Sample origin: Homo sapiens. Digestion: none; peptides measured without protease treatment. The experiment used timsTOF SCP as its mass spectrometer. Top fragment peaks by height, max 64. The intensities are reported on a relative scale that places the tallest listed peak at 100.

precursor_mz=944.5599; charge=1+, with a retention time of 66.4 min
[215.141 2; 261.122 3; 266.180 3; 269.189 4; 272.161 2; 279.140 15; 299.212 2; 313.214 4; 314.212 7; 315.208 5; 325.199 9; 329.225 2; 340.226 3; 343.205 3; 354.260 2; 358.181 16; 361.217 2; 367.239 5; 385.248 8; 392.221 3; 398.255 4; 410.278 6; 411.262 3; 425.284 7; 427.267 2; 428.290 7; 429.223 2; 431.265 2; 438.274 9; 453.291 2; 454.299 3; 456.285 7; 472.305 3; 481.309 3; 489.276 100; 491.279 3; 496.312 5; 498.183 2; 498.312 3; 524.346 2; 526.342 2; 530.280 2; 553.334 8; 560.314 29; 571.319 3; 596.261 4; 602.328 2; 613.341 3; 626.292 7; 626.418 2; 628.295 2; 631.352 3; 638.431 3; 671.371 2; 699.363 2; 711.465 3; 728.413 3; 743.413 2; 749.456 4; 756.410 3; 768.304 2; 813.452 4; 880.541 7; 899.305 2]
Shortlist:
* SLLAAPIM[Oxidation]L - likely
* TVLAAPLLM[Oxidation] - unlikely
Precursor neutral mass: 943.553 Da
Ion assignments for the first candidate: 489.276: y4 | 560.314: y5 | 358.181: int. PIM[Oxidation] | 279.140: y2 | 438.274: b5-H2O | 553.334: b6 | 385.248: b4 | 425.284: y4-CH4SO | 456.285: b5 | 314.212: b3 | 428.290: a5 | 367.239: b4-H2O | 496.312: y5-CH4SO | 813.452: b8 | 749.456: b8-CH4SO | 392.221: y3 | 631.352: y6 | 215.141: y2-CH4SO | 429.223: int. APIM[Oxidation]